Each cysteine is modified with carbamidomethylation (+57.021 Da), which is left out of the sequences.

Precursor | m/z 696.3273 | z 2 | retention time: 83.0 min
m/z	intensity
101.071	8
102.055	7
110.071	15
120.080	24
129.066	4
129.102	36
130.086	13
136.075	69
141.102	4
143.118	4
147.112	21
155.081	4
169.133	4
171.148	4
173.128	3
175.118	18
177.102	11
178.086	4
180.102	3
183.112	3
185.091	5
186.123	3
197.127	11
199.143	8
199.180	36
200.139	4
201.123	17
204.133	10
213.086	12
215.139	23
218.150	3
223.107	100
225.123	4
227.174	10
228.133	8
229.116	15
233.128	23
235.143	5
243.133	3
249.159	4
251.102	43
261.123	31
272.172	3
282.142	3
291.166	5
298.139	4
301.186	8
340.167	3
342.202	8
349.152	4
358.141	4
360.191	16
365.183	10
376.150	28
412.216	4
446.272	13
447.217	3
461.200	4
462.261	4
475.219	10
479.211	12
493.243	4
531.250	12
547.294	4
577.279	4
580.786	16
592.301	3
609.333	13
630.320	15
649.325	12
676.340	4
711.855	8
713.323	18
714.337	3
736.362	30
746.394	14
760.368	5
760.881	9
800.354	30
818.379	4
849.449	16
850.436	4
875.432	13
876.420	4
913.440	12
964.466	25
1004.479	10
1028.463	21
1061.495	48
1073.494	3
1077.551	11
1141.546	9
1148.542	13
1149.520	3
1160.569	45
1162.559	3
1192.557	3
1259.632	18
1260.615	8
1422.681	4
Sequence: SYIDLSGYQM[Oxidation]AK - 0.99
PTMs: oxidation on M10
Molecular formula: C61H94N14O21S
Precursor error: -2.7 ppm
Explained intensity: 42%
Protein: SCP2 (MEDL_53388, A0A8S3UEM4)
Protein positions: 90-101
Organism: Mytilus edulis
Precursor neutral mass: 1390.640 Da
Identified fragments: a2 (223.11), imm Y (136.08), b2 (251.10), y1-H2O (129.10), b7 (736.36), y7 (800.35), y9-CH4SO (964.47), y9 (1028.46), y1 (147.11), y6 (713.32), y2-NH3 (201.12), y1-NH3 (130.09), y6-CH4SO (649.33), b4 (479.21), y8 (913.44), y10-CH4SO (1077.55), y3 (365.18), y10 (1141.55), internal IDL (342.20), y3-CH4SO (301.19), imm Q (101.07), b4-H2O (461.20), internal GYQ (349.15), y2-H2O (200.14), y4 (493.24), b5 (592.30), y2 (218.15)

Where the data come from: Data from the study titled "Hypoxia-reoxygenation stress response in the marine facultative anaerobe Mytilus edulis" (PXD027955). Taxon: Mytilus edulis. Sample details: material: digestive gland mitochondria; extract: phosphoprotein enrichment; treatment: normoxic control. The peptides come from proteins digested with trypsin. The measurements were made on Q Exactive.